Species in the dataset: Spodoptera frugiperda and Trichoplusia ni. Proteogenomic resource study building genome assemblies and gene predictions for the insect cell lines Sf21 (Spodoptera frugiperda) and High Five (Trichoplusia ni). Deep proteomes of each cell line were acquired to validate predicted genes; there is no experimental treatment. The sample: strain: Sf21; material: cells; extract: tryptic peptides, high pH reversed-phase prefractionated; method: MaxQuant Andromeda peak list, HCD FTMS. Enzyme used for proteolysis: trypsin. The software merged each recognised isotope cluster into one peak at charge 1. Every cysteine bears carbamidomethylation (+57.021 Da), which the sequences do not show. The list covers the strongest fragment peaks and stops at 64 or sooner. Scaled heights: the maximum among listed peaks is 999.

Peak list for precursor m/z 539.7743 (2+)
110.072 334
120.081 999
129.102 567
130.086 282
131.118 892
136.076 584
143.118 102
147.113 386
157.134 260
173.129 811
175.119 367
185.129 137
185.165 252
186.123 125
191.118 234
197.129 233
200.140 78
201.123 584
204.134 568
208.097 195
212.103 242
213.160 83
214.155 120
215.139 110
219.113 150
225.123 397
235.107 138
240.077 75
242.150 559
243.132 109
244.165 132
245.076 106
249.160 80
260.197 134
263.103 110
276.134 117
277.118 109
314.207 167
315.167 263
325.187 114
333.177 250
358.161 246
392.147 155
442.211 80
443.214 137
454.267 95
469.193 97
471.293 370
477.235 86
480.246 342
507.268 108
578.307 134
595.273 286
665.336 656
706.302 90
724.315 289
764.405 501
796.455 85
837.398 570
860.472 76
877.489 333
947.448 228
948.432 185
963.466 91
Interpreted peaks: 120.081 [immonium F], 129.102 [y1-H2O], 130.086 [y1-NH3], 147.113 [y1], 186.123 [y2-H2O], 204.134 [y2], 214.155 [a2], 225.123 [b2-NH3], 242.150 [b2], 315.167 [y3-H2O], 333.177 [y3], 358.161 [LED internal], 392.147 [EDF internal], 480.246 [y4], 595.273 [y5], 706.302 [y6-H2O], 724.315 [y6], 837.398 [y7], 947.448 [y8-H2O], 948.432 [y8-NH3]
Plausible peptides:
1. LQLEDFEGK (very high)
Modifications: none; Precursor mass error: -0.2 ppm; Cleavages seen: 7 of 8